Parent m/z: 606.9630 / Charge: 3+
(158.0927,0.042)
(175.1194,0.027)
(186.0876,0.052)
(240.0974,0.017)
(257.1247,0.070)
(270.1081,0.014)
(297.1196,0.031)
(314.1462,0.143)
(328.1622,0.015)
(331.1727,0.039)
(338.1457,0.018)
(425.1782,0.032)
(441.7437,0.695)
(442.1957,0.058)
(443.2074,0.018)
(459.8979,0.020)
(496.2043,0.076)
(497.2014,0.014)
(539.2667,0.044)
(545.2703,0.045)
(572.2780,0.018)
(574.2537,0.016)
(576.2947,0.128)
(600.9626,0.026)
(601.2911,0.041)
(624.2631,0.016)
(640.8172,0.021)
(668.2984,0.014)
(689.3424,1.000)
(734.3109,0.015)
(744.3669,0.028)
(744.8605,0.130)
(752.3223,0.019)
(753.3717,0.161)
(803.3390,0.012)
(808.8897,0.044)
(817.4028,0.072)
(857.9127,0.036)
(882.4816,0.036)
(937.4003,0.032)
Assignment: NAQQPEPGDPREIPDR 0.90
Modifications: none
Calculated mass: 1817.8656 Da
Backbone bonds with an ion: 7 of 15
Precursor neutral mass: 1817.867 Da
Marked peaks:
(158.0927,0.042) <a2>
(175.1194,0.027) <y1>
(186.0876,0.052) <b2>
(240.0974,0.017) <none>
(257.1247,0.070) <int QQ>
(270.1081,0.014) <int PGD>
(297.1196,0.031) <b3-17>
(314.1462,0.143) <b3>
(328.1622,0.015) <int AQQ>
(331.1727,0.039) <none>
(338.1457,0.018) <none>
(425.1782,0.032) <b4-17>
(441.7437,0.695) <y7^2+>
(442.1957,0.058) <none>
(443.2074,0.018) <none>
(459.8979,0.020) <none>
(496.2043,0.076) <int PEPGD>
(497.2014,0.014) <none>
(539.2667,0.044) <none>
(545.2703,0.045) <y14^3+>
(572.2780,0.018) <none>
(574.2537,0.016) <none>
(576.2947,0.128) <y10^2+>
(600.9626,0.026) <prec-18^3+>
(601.2911,0.041) <prec-17^3+>
(624.2631,0.016) <none>
(640.8172,0.021) <y11^2+>
(668.2984,0.014) <b6>
(689.3424,1.000) <y12^2+>
(734.3109,0.015) <none>
(744.3669,0.028) <y13-18^2+>
(744.8605,0.130) <y13-17^2+>
(752.3223,0.019) <none>
(753.3717,0.161) <y13^2+>
(803.3390,0.012) <none>
(808.8897,0.044) <y14-17^2+>
(817.4028,0.072) <y14^2+>
(857.9127,0.036) <none>
(882.4816,0.036) <y7>
(937.4003,0.032) <b9>

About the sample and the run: Dissociation method: HCD. The sample consists of synthetic peptides.